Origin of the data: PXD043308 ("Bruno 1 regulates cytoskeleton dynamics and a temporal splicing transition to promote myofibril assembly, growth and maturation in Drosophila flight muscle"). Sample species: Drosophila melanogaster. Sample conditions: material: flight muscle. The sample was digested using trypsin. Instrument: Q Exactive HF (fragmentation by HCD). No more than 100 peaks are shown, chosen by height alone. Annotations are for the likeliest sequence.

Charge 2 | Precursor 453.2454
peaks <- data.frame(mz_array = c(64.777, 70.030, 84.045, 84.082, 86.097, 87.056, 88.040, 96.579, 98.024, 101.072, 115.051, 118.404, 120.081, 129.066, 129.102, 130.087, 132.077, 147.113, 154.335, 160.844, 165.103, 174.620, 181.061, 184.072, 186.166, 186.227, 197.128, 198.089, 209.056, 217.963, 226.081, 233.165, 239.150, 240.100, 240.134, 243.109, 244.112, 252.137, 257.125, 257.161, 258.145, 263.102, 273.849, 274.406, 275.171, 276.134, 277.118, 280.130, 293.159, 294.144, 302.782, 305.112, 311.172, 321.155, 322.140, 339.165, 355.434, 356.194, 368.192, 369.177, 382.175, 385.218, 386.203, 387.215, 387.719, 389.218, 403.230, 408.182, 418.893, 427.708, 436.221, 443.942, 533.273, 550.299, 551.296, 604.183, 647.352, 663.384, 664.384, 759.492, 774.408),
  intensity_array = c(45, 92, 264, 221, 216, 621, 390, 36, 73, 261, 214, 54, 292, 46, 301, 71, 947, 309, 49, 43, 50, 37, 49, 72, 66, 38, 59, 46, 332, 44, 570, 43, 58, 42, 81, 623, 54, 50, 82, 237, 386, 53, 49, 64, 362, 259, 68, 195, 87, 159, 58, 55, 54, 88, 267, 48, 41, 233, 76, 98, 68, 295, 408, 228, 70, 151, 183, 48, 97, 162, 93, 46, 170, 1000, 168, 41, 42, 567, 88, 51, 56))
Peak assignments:
84.045 immonium Q-NH3
84.082 immonium K-NH3
86.097 immonium L/I
87.056 a(1)
101.072 immonium Q
120.081 immonium F
129.102 y(1)-H2O
130.087 y(1)-NH3
147.113 y(1)
226.081 b(2)-NH3
243.109 b(2)
244.112 b(2) isotope
257.125 QQ internal
257.161 y(2)-H2O
258.145 y(2)-NH3
275.171 y(2)
276.134 FQ internal
339.165 b(3)-NH3
356.194 b(3)
385.218 y(3)-H2O
386.203 y(3)-NH3
389.218 QLF internal
403.230 y(3)
533.273 y(4)-NH3
550.299 y(4)
663.384 y(5)
664.384 y(5) isotope
774.408 y(6)-NH3
Potential peptides:
  NQLFQQK - 99%
Mass error: -0.5 ppm | Backbone bonds with an ion: 5 of 6 | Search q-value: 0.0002 | Order not shown by the fragments: N1-Q2